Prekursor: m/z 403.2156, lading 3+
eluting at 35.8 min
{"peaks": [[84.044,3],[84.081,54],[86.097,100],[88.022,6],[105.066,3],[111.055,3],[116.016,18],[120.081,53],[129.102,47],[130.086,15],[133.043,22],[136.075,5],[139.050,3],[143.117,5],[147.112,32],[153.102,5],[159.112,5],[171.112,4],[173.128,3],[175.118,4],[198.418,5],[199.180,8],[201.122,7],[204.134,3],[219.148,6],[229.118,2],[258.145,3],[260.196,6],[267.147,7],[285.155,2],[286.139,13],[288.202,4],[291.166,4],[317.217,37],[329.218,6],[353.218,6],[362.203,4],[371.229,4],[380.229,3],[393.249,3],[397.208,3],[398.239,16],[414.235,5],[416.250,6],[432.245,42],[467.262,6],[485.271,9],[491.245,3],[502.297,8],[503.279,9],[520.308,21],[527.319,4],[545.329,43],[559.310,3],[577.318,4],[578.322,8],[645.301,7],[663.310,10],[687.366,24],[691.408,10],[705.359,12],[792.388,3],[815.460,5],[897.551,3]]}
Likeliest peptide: KSLSSC[Carbamidomethyl]LDGLK, 99%
Mods: carbamidomethylation on C6 | Monoisotopic mass: 1206.6278 Da | Error: -2.4 ppm | Bonds covered: 8 of 10 | Protein: Cofilin (G4LZY0) | Protein positions: 102-112 | Species: Schistosoma mansoni | Neutral mass: 1206.625 Da
Identified fragments: 147.112 y1 +K | 260.196 y2 +L | 317.217 y3 +G | 159.112 y3^2 | 432.245 y4 +D | 545.329 y5 +L | 705.359 y6 +C[Carbamidomethyl] | 792.388 y7 +S | 329.218 b3 +KSL | 416.250 b4 +S | 503.279 b5 +S | 663.310 b6 +C[Carbamidomethyl] | 129.102 y1-H2O | 130.086 y1-NH3 | 414.235 y4-H2O | 527.319 y5-H2O | 398.239 b4-H2O | 485.271 b5-H2O | 645.301 b6-H2O | 397.208 p-H2O^3 | 143.117 int. GL-CO | 171.112 int. GL | 173.128 int. SL-CO | 201.122 int. SL | 229.118 int. LD | 286.139 int. LDG | 84.081 imm(K-NH3) | 86.097 imm(L/I) | 133.043 imm(C(cam))
Probably co-isolated: FFVKPVEASGK (3+), giving 204.134 y2 | 291.166 y3 | 362.203 y4 | 491.245 y5 | 687.366 y7 | 815.460 y8

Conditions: The sample analysed here came from Schistosoma mansoni. Sample conditions: material: esophageal fragment of adult worm; time: adult, 45 days after mouse infection. Protease for the digest: trypsin. Instrument of acquisition: Q Exactive HF.